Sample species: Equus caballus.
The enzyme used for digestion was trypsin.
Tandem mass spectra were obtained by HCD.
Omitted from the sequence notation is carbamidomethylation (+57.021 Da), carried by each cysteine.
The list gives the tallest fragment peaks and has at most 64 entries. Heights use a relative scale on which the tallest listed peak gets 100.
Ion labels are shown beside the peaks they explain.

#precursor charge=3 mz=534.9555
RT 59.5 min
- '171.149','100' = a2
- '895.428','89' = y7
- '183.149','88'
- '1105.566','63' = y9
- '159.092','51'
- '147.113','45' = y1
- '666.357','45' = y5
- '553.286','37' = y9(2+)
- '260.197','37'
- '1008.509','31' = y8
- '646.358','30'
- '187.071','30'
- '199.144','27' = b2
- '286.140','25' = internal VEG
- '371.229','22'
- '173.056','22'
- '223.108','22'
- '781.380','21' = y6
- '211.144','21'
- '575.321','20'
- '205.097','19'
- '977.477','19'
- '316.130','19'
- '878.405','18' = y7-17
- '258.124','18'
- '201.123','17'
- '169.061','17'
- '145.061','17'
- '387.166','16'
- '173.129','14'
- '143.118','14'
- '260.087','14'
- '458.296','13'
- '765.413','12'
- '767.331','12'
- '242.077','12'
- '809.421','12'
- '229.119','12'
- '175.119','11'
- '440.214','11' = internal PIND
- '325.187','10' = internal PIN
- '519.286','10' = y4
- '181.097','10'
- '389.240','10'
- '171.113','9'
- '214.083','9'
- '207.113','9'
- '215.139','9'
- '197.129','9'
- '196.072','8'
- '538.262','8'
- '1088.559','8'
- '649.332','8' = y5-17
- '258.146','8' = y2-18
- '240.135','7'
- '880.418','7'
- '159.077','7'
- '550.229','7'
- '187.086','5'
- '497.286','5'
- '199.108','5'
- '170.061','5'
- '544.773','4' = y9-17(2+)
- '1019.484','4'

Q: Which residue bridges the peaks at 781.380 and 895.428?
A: Measured gap 114.048 versus residue mass 114.043: a match to asparagine (N).

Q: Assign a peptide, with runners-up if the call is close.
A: VVEGLPINDFSREK
Match confidence: 99%